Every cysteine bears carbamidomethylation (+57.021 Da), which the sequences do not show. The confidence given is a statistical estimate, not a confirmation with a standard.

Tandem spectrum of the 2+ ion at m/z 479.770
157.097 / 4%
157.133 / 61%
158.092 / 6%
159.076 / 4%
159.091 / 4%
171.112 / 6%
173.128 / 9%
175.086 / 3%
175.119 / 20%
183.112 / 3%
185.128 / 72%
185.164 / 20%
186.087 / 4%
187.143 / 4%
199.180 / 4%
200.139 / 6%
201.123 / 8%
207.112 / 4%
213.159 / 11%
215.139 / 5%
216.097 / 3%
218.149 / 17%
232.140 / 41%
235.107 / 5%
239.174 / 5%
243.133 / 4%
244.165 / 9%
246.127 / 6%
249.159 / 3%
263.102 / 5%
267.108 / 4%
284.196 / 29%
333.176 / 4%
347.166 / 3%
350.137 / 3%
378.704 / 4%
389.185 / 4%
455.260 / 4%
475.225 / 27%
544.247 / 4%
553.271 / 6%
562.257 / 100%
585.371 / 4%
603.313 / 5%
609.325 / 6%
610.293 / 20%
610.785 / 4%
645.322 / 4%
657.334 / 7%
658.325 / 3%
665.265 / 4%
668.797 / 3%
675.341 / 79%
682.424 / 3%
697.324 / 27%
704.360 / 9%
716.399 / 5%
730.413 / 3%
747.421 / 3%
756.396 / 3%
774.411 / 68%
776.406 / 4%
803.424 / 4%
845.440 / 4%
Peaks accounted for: a2 = 157.133, y1-NH3 = 158.092, LS-CO internal = 173.128, y1 = 175.119, LS-H2O internal = 183.112, b2 = 185.128, IV-CO internal = 185.164, LS internal = 201.123, IV internal = 213.159, SGA internal = 216.097, y2 = 232.140, b3 = 284.196, y3 = 347.166, y8-H2O(2+) = 378.704, y5 = 475.225, y6-H2O = 544.247, y6 = 562.257, y7-H2O = 657.334, y7 = 675.341, y8-H2O = 756.396, y8 = 774.411
Possible sequences:
1. AIVLSGADGR, probability 0.99
PTMs: none; Elemental formula: C40H71N13O14; Intensity explained: 70%; Bonds covered: 7 of 9; Measured neutral mass: 957.525 Da

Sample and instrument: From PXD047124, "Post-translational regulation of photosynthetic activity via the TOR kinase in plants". The sample was obtained from Nicotiana benthamiana. Agroinfiltrated leaves; biotin-labelled proteins enriched on streptavidin beads, or GFP-fusions immunoprecipitated with anti-GFP nanobody beads; on-bead or S-trap trypsin digestion; C18 nanoLC, Q Exactive Plus positive mode, top-10 DDA. Experimental condition: material: leaf; treatment: biotin labelling; extract: streptavidin enrichment of biotinylated proteins. Proteins were subjected to digestion with trypsin. The method of fragmentation was HCD.